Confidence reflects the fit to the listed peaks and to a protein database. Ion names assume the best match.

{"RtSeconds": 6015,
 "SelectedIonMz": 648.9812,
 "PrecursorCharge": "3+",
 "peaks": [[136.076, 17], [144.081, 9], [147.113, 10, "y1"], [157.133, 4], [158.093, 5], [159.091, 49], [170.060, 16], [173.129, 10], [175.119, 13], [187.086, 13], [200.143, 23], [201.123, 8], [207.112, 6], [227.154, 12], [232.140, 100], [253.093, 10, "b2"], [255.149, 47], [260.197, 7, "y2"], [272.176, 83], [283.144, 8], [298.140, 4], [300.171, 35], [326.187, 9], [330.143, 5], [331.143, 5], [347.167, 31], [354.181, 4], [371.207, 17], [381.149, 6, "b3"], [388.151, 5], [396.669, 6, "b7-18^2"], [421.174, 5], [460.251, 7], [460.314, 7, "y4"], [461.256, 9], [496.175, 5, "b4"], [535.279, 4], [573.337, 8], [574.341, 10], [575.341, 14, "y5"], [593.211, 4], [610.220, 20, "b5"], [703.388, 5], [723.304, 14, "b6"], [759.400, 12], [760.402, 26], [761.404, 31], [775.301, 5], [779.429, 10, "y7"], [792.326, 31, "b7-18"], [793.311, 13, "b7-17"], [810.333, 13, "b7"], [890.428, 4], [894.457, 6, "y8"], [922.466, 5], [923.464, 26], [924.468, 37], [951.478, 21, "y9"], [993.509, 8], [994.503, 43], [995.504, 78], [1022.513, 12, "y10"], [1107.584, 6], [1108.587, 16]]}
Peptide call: DHQDNLSLAGDGFDTVIK (confidence 99%)
Elemental formula: C83H129N23O31 | Calculated mass: 1943.9225 Da | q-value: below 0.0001 | Measured neutral mass: 1943.922 Da

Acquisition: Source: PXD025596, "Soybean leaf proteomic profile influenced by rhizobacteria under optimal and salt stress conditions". Organism(s): Glycine max. Sample conditions: material: leaf; setting: growth chamber, vermiculite; time: 28 days after planting. Digestion of the proteins employed trypsin. The instrument was Q Exactive HF.